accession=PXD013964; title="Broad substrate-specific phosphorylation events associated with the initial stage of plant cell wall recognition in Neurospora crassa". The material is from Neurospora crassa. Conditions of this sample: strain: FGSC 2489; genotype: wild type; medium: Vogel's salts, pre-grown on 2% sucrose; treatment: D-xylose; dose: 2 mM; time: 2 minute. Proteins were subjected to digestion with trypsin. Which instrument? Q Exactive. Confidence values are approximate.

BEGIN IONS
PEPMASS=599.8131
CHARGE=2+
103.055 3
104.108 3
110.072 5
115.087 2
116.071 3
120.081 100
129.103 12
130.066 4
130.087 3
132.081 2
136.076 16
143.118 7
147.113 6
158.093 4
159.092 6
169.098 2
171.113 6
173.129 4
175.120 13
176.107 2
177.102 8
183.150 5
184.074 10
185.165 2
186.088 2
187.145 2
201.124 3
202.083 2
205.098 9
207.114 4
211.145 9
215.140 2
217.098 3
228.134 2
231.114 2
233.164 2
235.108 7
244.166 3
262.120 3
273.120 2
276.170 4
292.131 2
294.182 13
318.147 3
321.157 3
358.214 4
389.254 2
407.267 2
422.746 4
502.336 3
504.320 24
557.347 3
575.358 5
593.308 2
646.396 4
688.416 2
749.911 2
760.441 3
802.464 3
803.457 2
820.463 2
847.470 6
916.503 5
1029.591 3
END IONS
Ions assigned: y1 +K 147.113; y2 +F 294.182; y3 +L 407.267; y4 +P 504.320; y5 +A 575.358; y6 +A 646.396; y7 +N 760.441; y8 +S 847.470; b2 +FG 205.098; y1-H2O 129.103; y1-NH3 130.087; y2-H2O 276.170; y3-H2O 389.254; a2 177.102; int NA-CO 158.093; int AP 169.098; int PL-CO 183.150; int SN-H2O 184.074; int NA 186.088; int SN 202.083; int FS-CO 207.114; int PL 211.145; int FS-H2O 217.098; int FS 235.108; int SNA 273.120; int GFS 292.131; int PLF 358.214; imm. F 120.081
Potential peptides:
1. FGFSNAAPLFK, 99%
Precursor error: -5.5 ppm
Share of listed intensity explained: 66%
Protein's organism: Neurospora crassa
Precursor neutral mass: 1197.612 Da